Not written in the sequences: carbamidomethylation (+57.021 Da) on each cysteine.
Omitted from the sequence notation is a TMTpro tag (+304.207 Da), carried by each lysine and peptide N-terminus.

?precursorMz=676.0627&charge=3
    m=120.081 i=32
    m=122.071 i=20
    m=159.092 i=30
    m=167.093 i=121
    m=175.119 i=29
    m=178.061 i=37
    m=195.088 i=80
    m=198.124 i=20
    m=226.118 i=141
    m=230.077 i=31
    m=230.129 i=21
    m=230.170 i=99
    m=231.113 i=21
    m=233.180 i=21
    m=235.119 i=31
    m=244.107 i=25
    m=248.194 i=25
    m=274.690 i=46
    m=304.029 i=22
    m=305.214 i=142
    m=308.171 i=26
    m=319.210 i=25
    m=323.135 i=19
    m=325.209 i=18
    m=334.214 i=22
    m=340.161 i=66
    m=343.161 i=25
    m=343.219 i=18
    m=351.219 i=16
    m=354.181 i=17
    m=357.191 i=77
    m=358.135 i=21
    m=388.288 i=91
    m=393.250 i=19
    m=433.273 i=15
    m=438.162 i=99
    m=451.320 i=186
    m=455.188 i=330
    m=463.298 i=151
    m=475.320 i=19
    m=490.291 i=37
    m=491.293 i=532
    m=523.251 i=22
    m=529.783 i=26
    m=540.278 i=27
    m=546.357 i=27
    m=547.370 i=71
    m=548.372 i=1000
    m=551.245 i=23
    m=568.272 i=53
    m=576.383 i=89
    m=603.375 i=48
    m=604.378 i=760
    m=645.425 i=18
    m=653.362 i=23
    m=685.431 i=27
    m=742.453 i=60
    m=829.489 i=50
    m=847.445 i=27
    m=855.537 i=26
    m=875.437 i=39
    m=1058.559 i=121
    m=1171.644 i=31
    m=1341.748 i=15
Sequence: WIPQNDLLGHPK
Match probability: 35%
Alternative assignments: WLPQNDLLGHPK - 30%; WLPQNDILGHPK - 30%
These differ only by I and L, which have the same mass.
Identified fragments for the first candidate:
    m=120.081 i=32 n/a
    m=122.071 i=20 n/a
    m=159.092 i=30 immonium W
    m=167.093 i=121 int GH-CO
    m=175.119 i=29 n/a
    m=178.061 i=37 n/a
    m=195.088 i=80 int GH
    m=198.124 i=20 int PQ-CO
    m=226.118 i=141 int PQ
    m=230.077 i=31 int ND
    m=230.129 i=21 n/a
    m=230.170 i=99 n/a
    m=231.113 i=21 n/a
    m=233.180 i=21 n/a
    m=235.119 i=31 int HP
    m=244.107 i=25 n/a
    m=248.194 i=25 n/a
    m=274.690 i=46 y(2) 2+
    m=304.029 i=22 n/a
    m=305.214 i=142 cleaved tag
    m=308.171 i=26 int LGH
    m=319.210 i=25 n/a
    m=323.135 i=19 n/a
    m=325.209 i=18 n/a
    m=334.214 i=22 n/a
    m=340.161 i=66 int PQN
    m=343.161 i=25 int NDL
    m=343.219 i=18 y(3) 2+
    m=351.219 i=16 n/a
    m=354.181 i=17 n/a
    m=357.191 i=77 n/a
    m=358.135 i=21 int QND
    m=388.288 i=91 n/a
    m=393.250 i=19 n/a
    m=433.273 i=15 n/a
    m=438.162 i=99 n/a
    m=451.320 i=186 y(1)
    m=455.188 i=330 int PQND
    m=463.298 i=151 a(1)
    m=475.320 i=19 n/a
    m=490.291 i=37 n/a
    m=491.293 i=532 b(1)
    m=523.251 i=22 n/a
    m=529.783 i=26 n/a
    m=540.278 i=27 n/a
    m=546.357 i=27 n/a
    m=547.370 i=71 n/a
    m=548.372 i=1000 y(2)
    m=551.245 i=23 n/a
    m=568.272 i=53 int PQNDL
    m=576.383 i=89 a(2)
    m=603.375 i=48 n/a
    m=604.378 i=760 b(2)
    m=645.425 i=18 n/a
    m=653.362 i=23 n/a
    m=685.431 i=27 y(3)
    m=742.453 i=60 y(4)
    m=829.489 i=50 b(4)
    m=847.445 i=27 n/a
    m=855.537 i=26 y(5)
    m=875.437 i=39 n/a
    m=1058.559 i=121 b(6)
    m=1171.644 i=31 b(7)
    m=1341.748 i=15 b(9)

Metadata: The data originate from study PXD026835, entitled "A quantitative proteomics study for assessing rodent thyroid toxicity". Sample source (organism): Rattus norvegicus. Experimental condition: strain: Wistar (RjHan:WI), male; material: liver; fraction: 2. Cleavage enzyme: trypsin. MS2 spectra: HCD, acquired on Q Exactive HF.